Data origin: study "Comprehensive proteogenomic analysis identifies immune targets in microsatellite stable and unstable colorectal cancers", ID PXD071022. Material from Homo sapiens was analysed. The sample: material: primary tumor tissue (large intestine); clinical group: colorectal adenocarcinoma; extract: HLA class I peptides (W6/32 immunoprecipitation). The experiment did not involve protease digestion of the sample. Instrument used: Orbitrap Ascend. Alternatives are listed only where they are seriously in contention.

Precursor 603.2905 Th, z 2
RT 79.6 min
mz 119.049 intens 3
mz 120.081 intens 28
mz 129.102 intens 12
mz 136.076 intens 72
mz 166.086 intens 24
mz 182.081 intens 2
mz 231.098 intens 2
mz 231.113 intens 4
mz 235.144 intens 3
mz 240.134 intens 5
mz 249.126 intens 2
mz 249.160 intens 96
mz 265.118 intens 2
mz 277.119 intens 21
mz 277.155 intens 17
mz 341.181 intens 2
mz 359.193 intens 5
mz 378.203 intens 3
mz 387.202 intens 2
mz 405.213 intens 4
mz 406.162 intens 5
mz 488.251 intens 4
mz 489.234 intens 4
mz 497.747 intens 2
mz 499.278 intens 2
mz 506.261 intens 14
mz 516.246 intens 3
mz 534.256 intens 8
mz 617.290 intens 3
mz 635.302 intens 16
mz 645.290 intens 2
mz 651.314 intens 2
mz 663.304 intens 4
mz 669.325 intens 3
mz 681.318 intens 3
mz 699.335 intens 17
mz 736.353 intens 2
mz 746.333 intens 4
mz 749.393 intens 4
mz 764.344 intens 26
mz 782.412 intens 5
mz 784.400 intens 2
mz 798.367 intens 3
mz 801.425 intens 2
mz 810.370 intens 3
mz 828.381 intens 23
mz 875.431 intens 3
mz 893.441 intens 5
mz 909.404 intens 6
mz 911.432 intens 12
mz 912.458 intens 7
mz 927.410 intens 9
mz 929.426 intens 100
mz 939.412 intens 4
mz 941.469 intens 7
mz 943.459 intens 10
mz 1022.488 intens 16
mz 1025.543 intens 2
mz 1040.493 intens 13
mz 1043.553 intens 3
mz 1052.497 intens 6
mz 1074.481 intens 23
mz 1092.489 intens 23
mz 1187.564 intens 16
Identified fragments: 166.086 (y1) | 699.335 (y5) | 828.381 (y6) | 929.426 (y7) | 1092.489 (y8) | 277.155 (b2) | 378.203 (b3) | 782.412 (b6) | 1040.493 (b8) | 277.119 (y2-H2O) | 406.162 (y3-H2O) | 681.318 (y5-H2O) | 810.370 (y6-H2O) | 1074.481 (y8-H2O) | 489.234 (b4-H2O) | 893.441 (b7-H2O) | 1022.488 (b8-H2O) | 249.160 (a2) | 231.098 (internal TE) | 265.118 (internal YT) | 341.181 (internal TEK-H2O) | 359.193 (internal TEK) | 387.202 (internal EKF-H2O) | 405.213 (internal EKF) | 506.261 (internal TEKF) | 120.081 (imm. F) | 136.076 (imm. Y)
Sequence: LYTEKFEEF
Chance of being right: 0.99
Competing matches: nothing close
Elemental formula: C58H80N10O18
Calculated monoisotopic mass: 1204.5652 Da
Precursor error: +1.0 ppm
Backbone bonds with an ion: 6 of 8
From protein: Alpha-taxilin (TXLNA, P40222)
Position in protein: 389-397
Protein's organism: Homo sapiens
Likely co-fragmented peptide: YLEQLHQLY, 2+, precursor 603.81. Ions: 182.081 (y1) | 534.256 (b4) | 784.400 (b6) | 801.425 (y6) | 912.458 (b7) | 1025.543 (b8) | 1043.553 (y8)